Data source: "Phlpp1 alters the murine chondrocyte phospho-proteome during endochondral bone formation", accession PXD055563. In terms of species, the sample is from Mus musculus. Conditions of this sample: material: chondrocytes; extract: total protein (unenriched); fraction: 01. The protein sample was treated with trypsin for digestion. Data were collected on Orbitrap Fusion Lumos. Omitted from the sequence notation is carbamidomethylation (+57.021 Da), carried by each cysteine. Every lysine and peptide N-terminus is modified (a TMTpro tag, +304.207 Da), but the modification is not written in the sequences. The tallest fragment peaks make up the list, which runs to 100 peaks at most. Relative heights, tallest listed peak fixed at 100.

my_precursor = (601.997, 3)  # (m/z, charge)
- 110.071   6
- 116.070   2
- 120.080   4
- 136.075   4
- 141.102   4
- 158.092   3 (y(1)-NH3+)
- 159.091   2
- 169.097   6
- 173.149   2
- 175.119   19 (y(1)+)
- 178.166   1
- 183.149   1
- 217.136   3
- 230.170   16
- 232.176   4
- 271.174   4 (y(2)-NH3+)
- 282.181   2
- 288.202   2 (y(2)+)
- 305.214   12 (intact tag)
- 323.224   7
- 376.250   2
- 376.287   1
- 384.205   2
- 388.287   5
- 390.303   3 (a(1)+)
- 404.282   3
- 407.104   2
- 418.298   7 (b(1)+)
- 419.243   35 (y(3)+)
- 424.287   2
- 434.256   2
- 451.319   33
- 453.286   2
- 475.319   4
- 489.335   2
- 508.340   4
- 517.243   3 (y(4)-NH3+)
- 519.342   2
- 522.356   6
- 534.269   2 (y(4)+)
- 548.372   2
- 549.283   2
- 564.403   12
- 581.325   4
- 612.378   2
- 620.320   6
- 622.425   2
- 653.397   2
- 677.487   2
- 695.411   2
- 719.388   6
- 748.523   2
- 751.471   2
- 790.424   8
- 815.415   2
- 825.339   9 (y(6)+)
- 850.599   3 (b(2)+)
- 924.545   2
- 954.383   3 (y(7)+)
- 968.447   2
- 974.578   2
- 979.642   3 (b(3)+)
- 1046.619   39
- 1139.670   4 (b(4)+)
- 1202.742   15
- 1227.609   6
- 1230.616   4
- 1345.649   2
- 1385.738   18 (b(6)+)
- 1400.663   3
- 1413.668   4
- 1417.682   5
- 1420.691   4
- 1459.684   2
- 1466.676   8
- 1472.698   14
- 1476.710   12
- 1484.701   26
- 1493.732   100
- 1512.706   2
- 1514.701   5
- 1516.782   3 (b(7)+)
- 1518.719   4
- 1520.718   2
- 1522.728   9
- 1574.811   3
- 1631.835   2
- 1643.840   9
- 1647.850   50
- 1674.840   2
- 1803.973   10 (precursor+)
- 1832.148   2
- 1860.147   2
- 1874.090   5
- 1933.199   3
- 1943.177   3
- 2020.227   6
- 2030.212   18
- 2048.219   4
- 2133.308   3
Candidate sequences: {"LKECMDMLR": "99%"}
Molecular formula: C64[13C]14H136N16[15N]4O21S3 | Theoretical neutral mass: 1802.9702 Da | Intensity explained: 20% | Cleavages seen: 8 of 8 | Protein's organism: Mus musculus | Measured neutral mass: 1802.969 Da